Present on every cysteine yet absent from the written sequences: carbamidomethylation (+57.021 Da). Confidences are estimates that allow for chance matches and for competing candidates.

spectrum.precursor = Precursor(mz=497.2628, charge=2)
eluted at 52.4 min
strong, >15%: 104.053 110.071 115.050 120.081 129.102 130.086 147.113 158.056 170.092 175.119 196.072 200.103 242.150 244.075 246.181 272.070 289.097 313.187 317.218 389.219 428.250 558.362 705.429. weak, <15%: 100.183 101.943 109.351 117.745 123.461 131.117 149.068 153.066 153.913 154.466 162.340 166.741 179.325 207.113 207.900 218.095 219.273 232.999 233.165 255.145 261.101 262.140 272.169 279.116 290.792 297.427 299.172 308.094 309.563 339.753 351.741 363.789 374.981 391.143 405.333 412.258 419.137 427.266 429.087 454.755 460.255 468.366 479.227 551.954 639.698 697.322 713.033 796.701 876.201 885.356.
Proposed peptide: [Carbamyl]-NMFLQAVK
P(correct): 99%
Modifications: carbamylation on the N-terminus
Theoretical neutral mass: 992.5113 Da
Precursor mass error: -0.3 ppm
Organism: Homo sapiens
Identified fragments: 104.053 = imm(M), 120.081 = imm(F), 129.102 = y1-H2O, 130.086 = y1-NH3, 147.113 = y1, 158.056 = b1, 246.181 = y2, 261.101 = a2, 272.070 = b2-NH3, 289.097 = b2, 299.172 = QAV internal, 313.187 = LQA internal, 317.218 = y3, 389.219 = FLQ internal, 412.258 = LQAV internal, 419.137 = b3-NH3, 427.266 = y4-H2O, 428.250 = y4-NH3, 460.255 = FLQA internal, 558.362 = y5, 705.429 = y6

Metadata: The sample comes from Homo sapiens. Sample details: clinical group: histologically normal; time: adult; material: CD4+ T cells; extract: basic reversed-phase peptide fractionation; method: basic reversed-phase fractionation, LTQ Orbitrap Velos; fraction: 19. The digestion used trypsin. Peptide fragmentation: HCD.